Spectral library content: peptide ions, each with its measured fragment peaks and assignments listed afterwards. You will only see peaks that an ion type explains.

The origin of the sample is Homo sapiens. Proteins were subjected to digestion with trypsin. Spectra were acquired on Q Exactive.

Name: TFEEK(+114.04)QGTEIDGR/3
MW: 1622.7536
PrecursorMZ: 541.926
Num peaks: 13
101.072 9 Imm-Q
102.055 7 Imm-E
120.081 26 Imm-F
175.120 14 y1
221.129 100 a2
232.140 39 y2
249.123 21 b2
347.166 17 y3
460.251 21 y4
589.290 16 y5
747.362 37 y7
858.398 10 y8-NH3
875.417 12 y8
Match probability: 99%

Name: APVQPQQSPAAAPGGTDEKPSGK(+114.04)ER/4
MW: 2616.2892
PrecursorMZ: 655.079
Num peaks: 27
141.102 7 a2
169.097 11 b2
175.118 5 y1
240.134 12 internal-PAA
311.170 8 internal-PAAA
394.208 5 y6++
396.222 10 b4
428.177 7 internal-PGGTD
491.242 25 y13+++
522.778 8 y8++
594.633 8 y17+++
621.328 9 b6
659.323 7 y11++
687.831 11 y12++
690.344 5 y5
736.360 100 y13++
749.392 11 b7
771.875 15 y14++
787.400 29 y6
807.397 11 y15++
818.415 7 b8-H2O
836.431 16 b8
842.911 6 y16++
891.439 14 y17++
915.497 5 y7
1004.505 7 b10
1471.702 5 y13
Match probability: 98%

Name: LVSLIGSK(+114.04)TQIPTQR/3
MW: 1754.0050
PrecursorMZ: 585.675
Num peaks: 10
175.119 18 y1
185.165 59 a2
213.160 26 b2
501.277 100 y4
614.367 15 y5
615.342 12 y10++
671.875 15 y11++
742.417 13 y6
843.468 20 y7
1229.669 15 y10
Match probability: 99%